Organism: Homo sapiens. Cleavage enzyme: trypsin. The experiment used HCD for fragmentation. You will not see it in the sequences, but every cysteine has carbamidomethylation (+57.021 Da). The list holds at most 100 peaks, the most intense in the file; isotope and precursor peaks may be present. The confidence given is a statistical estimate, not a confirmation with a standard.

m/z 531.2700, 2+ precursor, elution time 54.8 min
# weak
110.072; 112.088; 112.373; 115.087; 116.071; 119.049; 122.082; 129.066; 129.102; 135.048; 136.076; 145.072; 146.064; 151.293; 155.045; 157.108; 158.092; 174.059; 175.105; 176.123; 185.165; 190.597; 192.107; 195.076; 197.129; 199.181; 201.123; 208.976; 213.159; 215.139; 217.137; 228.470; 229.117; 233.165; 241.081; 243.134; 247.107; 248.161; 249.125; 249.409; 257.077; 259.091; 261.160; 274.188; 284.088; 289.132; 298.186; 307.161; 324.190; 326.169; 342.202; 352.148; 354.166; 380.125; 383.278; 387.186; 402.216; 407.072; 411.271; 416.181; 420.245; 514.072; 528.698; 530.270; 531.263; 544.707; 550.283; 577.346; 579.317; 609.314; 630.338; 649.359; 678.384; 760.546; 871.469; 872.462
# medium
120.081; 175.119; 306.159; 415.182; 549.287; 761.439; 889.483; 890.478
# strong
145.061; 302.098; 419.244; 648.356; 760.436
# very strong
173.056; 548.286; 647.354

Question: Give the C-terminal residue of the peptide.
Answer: R (arginine).

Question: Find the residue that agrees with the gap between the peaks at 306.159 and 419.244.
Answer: Gap of 113.085 observed, consistent with residue mass 113.084 for leucine or isoleucine (L/I).

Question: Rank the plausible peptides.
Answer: (carb)-EEIVELMR [0.99]

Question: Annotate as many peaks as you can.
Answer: 173.056 is b1; 647.354 is y5; 548.286 is y4; 302.098 is b2; 419.244 is y3; 648.356 is y5 M+1; 145.061 is a1; 760.436 is y6; 175.119 is y1; 889.483 is y7; 549.287 is y4 M+1; 415.182 is b3; 306.159 is y2; 761.439 is y6 M+1; 890.478 is y7 M+1; 289.132 is y2-NH3; 387.186 is a3; 342.202 is internal EIV; 185.165 is internal IV-CO; 215.139 is internal EI-CO; 229.117 is internal VE; 420.245 is y3 M+1; 872.462 is y7-NH3; 402.216 is y3-NH3; 213.159 is internal IV; 174.059 is b1 M+1; 158.092 is y1-NH3; 201.123 is internal VE-CO; 243.134 is internal EI; 649.359 is y5 M+2; 871.469 is y7-H2O; 284.088 is b2-H2O; 146.064 is a1 M+1; 307.161 is y2 M+1; 324.190 is internal EIV-H2O; 157.108 is y1-H2O; 176.123 is y1 M+1; 112.088 is imm R-NH3

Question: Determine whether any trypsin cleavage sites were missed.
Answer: There are none.